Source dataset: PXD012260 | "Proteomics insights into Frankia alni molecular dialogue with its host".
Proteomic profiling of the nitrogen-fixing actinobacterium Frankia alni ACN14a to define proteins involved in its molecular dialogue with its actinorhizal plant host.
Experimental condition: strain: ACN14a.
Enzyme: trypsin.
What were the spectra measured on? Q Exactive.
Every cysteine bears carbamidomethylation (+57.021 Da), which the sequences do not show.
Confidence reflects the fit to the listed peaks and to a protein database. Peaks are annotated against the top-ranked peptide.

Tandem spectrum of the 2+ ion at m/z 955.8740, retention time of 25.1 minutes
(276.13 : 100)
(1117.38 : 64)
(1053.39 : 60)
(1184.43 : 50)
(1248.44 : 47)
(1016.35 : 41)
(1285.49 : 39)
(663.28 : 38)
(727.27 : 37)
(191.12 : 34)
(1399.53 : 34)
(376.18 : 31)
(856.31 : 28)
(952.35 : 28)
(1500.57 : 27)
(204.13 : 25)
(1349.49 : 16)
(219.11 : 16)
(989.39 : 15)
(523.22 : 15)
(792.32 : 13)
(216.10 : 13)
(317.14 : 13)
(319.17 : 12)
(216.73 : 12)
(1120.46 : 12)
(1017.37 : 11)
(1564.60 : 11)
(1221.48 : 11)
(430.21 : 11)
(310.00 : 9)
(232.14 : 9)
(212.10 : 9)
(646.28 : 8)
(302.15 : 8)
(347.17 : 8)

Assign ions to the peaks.
- 191.12: a2
- 204.13: y2
- 216.10: int. TN
- 219.11: b2
- 276.13: b3
- 317.14: int. TNT
- 319.17: a4
- 347.17: b4
- 376.18: y4
- 430.21: b5-H2O
- 523.22: y5
- 646.28: b7-NH3
- 663.28: y7-CH4SO
- 727.27: y7
- 792.32: y8-CH4SO
- 856.31: y8
- 952.35: y9-CH4SO
- 1016.35: y9
- 1053.39: y10-CH4SO
- 1117.38: y10
- 1184.43: y11-CH4SO
- 1248.44: y11
- 1285.49: y12-CH4SO
- 1349.49: y12
- 1399.53: y13-CH4SO
- 1500.57: y14-CH4SO
- 1564.60: y14

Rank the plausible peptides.
FAGATNTMTCEGM(ox)M(ox)GDGK (confidence 99%)